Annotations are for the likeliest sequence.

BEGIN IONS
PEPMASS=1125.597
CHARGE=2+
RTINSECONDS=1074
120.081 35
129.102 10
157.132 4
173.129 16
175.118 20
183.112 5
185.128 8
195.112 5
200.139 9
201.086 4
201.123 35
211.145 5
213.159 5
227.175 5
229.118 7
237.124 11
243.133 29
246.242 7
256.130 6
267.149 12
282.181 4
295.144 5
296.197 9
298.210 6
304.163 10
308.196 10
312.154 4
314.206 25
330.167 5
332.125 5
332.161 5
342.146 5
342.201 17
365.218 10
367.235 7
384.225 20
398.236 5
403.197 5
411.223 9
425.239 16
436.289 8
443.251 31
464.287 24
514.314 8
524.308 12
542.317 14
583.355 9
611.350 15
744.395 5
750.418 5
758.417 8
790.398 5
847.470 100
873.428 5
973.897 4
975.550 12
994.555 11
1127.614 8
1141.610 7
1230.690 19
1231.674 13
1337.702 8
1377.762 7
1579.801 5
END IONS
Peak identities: y2 237.12; y7 750.42; y8 847.47; y9 975.55; y12 1230.69; y13 1377.76; b2 201.12; b3 314.21; b4 443.25; b5 542.32; b7 744.40; b8 873.43; b2-H2O 183.11; b3-H2O 296.20; b4-H2O 425.24; b5-H2O 524.31; b15-H2O 1579.80; b15-H2O^2 790.40; a2 173.13; internal PP 195.11; internal AK 200.14; internal AE 201.09; internal PL 211.15; internal LL 227.18; internal EV 229.12; internal LE 243.13; internal PSA 256.13; internal FF-CO 267.15; internal FF 295.14; internal GVF 304.16; internal PPL 308.20; internal MAE 332.13; internal FPS 332.16; internal LEV 342.20; internal PPLG 365.22; internal PLGV 367.24; internal PSAK 384.23; internal FPSA 403.20; internal KPPL 436.29; internal PPLGV 464.29; internal PPLGVF 611.35; immonium F 120.08
Assignment: SLLEVMAEFPSAKPPLGVFFA
Reliability: 0.99
Formula: C108H164N22O28S
Theoretical neutral mass: 2249.1806 Da
Bond coverage: 11 of 20
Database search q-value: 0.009
Precursor neutral mass: 2249.179 Da
Peptide ends: one end was not made by the enzyme
Residues the ladder does not order: S1-L2, M6-A7, P10-A12, P15-F19, F20-A21

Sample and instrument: Enzyme: trypsin. Spectra from Q Exactive.